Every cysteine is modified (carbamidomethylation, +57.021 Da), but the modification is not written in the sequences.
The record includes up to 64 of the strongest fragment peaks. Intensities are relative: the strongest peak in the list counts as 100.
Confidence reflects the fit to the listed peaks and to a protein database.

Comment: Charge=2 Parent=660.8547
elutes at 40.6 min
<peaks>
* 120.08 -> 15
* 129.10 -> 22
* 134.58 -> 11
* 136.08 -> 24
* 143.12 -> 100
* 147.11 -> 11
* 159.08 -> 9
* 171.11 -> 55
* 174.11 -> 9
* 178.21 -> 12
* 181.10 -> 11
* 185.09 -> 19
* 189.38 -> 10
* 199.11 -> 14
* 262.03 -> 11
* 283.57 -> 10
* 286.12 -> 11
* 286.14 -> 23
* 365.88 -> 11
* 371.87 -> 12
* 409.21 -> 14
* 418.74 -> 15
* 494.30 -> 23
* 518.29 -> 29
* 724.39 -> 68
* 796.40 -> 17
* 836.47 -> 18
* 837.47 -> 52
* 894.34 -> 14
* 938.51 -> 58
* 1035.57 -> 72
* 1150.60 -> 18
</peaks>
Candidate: GIDPTITEYALK
Conf.: 0.99
Mods: none; Calculated mass: 1319.6973 Da; Backbone bonds with an ion: 7 of 11; Species: Flavobacterium johnsoniae; Observed mass: 1319.695 Da
Identified fragments: 129.10 (y1-H2O), 136.08 (Imm-Y), 143.12 (a2), 147.11 (y1), 171.11 (b2), 181.10 (int PT-H2O), 199.11 (int PT), 286.14 (b3), 494.30 (y4), 518.29 (y9 2+), 724.39 (y6), 837.47 (y7), 938.51 (y8), 1035.57 (y9), 1150.60 (y10)

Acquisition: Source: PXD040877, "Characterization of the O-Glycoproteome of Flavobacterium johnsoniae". The sample material stems from Flavobacterium johnsoniae UW101. Sample conditions: strain: UW101; extract: SDS-PAGE gel bands, trypsin digest. The peptides come from proteins digested with trypsin. The peptides were measured on Orbitrap Fusion Lumos.